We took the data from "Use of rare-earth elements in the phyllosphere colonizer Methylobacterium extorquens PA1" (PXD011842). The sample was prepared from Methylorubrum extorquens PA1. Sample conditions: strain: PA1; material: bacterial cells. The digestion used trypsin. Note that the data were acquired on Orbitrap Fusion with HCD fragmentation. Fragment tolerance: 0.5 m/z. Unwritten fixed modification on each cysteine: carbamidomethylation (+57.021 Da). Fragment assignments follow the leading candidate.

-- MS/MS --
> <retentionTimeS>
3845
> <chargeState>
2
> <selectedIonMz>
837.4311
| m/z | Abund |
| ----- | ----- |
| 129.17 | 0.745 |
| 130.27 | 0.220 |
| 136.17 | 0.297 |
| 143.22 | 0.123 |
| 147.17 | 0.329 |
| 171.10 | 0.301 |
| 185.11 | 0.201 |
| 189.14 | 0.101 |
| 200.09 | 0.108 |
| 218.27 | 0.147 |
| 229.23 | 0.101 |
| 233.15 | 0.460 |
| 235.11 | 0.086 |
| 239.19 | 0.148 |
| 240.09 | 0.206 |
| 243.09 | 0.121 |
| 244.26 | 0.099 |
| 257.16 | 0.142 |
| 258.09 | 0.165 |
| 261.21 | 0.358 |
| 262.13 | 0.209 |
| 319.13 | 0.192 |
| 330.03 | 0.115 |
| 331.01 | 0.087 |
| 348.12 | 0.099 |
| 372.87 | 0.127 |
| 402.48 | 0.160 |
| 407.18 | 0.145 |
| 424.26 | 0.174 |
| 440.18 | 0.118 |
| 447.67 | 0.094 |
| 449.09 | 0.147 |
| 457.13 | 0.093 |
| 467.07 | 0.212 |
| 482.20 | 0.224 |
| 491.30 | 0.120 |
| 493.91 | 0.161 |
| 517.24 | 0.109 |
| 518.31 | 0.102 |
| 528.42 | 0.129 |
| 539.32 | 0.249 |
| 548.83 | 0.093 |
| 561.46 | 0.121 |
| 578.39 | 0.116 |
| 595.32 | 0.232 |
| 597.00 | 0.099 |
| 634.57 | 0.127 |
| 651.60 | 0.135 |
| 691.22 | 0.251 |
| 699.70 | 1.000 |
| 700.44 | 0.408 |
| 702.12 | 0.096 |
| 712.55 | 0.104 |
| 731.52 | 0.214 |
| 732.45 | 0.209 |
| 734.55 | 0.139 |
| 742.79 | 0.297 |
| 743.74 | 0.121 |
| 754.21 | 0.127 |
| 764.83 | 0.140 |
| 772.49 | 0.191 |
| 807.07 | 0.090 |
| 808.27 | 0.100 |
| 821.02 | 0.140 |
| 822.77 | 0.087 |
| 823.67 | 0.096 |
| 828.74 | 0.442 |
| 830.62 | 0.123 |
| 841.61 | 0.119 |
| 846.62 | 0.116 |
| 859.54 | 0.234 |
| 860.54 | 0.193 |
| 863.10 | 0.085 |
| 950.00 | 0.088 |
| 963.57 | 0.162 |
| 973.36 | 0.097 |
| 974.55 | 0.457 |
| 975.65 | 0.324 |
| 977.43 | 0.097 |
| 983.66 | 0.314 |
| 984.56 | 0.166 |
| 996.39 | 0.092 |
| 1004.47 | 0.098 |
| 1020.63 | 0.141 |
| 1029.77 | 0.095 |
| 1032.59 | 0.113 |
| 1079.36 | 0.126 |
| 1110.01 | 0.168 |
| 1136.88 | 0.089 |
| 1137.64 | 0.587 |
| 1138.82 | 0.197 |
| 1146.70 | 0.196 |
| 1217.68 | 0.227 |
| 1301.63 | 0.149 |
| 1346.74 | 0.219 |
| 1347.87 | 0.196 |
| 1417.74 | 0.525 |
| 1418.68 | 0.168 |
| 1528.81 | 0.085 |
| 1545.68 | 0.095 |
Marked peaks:
y1-H2O 129.17
imm. Y 136.17
y1 147.17
a2 229.23
b2-H2O 239.19
b2-NH3 240.09
b2 257.16
y3 319.13
b4-NH3 440.18
y4 482.20
b5 528.42
y5 595.32
y12-H2O++ 700.44
precursor-H2O++ 828.74
y8 983.66
y8 13C 984.56
y9 1146.70
y10 1217.68
y11 1346.74
y11 13C 1347.87
y12 1417.74
y12 13C 1418.68
y13-NH3 1528.81
y13 1545.68
Proposed peptide: KQAEAYLQFLYGDK - 99%
Molecular formula: C78H116N18O23
Monoisotopic mass: 1672.8461 Da
Error: +0.9 ppm
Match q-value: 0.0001
Measured neutral mass: 1672.848 Da